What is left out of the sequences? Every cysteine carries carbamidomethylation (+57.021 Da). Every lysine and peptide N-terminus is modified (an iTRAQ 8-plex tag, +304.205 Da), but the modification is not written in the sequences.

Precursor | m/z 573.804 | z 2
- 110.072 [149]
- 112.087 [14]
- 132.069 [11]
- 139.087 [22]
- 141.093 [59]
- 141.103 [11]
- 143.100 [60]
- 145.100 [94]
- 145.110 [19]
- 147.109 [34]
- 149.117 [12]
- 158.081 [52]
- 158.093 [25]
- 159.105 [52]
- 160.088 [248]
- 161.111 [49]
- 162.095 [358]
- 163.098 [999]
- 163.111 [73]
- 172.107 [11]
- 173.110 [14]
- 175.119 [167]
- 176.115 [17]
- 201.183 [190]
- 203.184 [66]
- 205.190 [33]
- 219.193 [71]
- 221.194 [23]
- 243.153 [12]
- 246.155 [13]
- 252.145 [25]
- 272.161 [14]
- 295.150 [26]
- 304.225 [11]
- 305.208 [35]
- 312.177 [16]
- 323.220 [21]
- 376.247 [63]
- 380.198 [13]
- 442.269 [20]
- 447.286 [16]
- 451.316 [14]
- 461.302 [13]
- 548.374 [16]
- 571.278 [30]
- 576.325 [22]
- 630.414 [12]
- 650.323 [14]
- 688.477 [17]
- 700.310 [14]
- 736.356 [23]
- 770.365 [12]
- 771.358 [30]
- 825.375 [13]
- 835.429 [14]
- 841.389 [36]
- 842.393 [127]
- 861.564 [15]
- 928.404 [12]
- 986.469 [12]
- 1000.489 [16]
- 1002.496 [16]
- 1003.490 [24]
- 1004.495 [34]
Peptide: AAECVHR (99%)
Intensity explained: 16% | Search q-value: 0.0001 | Protein: Nidogen-1 (NID1, P14543) | Location: 134-140 | Taxon: Homo sapiens
Explained peaks: Imm-H = 110.072; Imm-R-NH3 = 112.087; y1-NH3 = 158.093; y1 = 175.119; y2-NH3 = 295.150; y2 = 312.177; b1 = 376.247; b2 = 447.286; y4 = 571.278; b3 = 576.325; y5 = 700.310; b4 = 736.356; y6 = 771.358; b5 = 835.429

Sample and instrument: Sample source (organism): Homo sapiens. Experimental condition: material: uterosacral ligament connective tissue. Enzyme used for proteolysis: trypsin. Recorded on Q Exactive.